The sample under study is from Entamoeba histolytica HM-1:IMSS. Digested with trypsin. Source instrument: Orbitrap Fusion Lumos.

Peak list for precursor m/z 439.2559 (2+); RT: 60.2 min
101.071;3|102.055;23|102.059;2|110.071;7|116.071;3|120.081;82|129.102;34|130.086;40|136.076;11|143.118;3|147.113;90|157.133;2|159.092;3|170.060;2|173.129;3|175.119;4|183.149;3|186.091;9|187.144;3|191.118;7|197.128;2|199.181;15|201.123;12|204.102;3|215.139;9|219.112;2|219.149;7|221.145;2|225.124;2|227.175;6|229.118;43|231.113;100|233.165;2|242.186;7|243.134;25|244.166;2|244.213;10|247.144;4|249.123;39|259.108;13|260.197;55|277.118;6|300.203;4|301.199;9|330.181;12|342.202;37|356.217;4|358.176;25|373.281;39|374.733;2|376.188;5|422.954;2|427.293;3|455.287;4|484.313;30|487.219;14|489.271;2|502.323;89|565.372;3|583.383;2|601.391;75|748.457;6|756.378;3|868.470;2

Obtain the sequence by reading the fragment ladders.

Precursor m/z 439.2559, charge 2+, neutral mass 876.497 Da.

Beginning at water plus a proton (19.018), read the y ions from the C-terminus:
y1 147.113: +128.095 = K
y2 260.197: +113.084 = L/I
y3 373.281: +113.084 = L/I
y4 502.323: +129.042 = E
y5 601.391: +99.068 = V
y6 748.457: +147.066 = F
MH+ exceeds the last y ion by 129.05, corresponding to E

b series from the N-terminal end, starting value H+ (1.007):
b2 277.118: +276.111 = a gap (could be E + F, in either order)
b3 376.188: +99.070 = V

The matched sequence, EFVELIK, has a theoretical mass of 876.496 Da. Note that the steps do not separate L from I.

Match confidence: 99%
Peak labels:
- 102.055: a1
- 120.081: Imm-F
- 129.102: y1-H2O
- 130.086: y1-NH3
- 147.113: y1
- 199.181: int LI-CO
- 201.123: int VE-CO
- 215.139: int EL-CO
- 219.149: int FV-CO
- 225.124: int EL-H2O
- 227.175: int LI
- 229.118: int VE
- 242.186: y2-H2O
- 243.134: int EL
- 247.144: int FV
- 249.123: a2
- 259.108: b2-H2O
- 260.197: y2
- 277.118: b2
- 301.199: y5²⁺
- 342.202: int VEL
- 356.217: int ELI
- 358.176: b3-H2O
- 373.281: y3
- 374.733: y6²⁺
- 376.188: b3
- 455.287: int VELI
- 484.313: y4-H2O
- 487.219: b4-H2O
- 489.271: int FVEL
- 502.323: y4
- 583.383: y5-H2O
- 601.391: y5
- 748.457: y6